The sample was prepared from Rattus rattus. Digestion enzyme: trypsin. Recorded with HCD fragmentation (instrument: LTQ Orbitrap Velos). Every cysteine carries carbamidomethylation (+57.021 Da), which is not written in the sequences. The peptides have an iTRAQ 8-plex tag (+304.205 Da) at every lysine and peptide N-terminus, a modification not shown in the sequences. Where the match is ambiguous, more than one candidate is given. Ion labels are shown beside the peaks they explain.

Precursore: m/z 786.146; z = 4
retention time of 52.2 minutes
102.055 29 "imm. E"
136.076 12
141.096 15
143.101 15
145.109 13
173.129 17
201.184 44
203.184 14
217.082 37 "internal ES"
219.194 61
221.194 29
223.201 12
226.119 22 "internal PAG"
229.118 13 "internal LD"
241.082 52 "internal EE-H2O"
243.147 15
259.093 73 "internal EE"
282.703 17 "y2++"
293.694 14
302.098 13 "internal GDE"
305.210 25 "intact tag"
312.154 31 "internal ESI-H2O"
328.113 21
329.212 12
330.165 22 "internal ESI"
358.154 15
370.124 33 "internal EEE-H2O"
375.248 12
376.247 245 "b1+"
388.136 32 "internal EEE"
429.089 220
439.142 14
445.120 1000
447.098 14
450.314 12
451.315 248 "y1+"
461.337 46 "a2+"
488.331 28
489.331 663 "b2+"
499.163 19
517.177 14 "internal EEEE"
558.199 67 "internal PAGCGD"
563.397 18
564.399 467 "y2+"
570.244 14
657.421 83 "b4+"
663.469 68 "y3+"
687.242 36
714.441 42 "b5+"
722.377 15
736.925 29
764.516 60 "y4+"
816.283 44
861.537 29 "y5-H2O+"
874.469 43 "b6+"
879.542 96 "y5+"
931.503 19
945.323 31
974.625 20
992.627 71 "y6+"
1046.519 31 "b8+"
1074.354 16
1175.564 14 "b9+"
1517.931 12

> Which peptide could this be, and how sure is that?
1) AIPAGCGDEEEEEEESILDTVLK: near certain, 99%

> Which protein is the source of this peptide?
Complexin-2 (Cplx2, P84087, Rattus norvegicus), residues 100 to 122.

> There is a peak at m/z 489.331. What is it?
That's b2+ at m/z 489.331, in other words the first 2 residues (AI), charge 1+.

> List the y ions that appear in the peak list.
y1, y2, y3, y4, y5 and y6.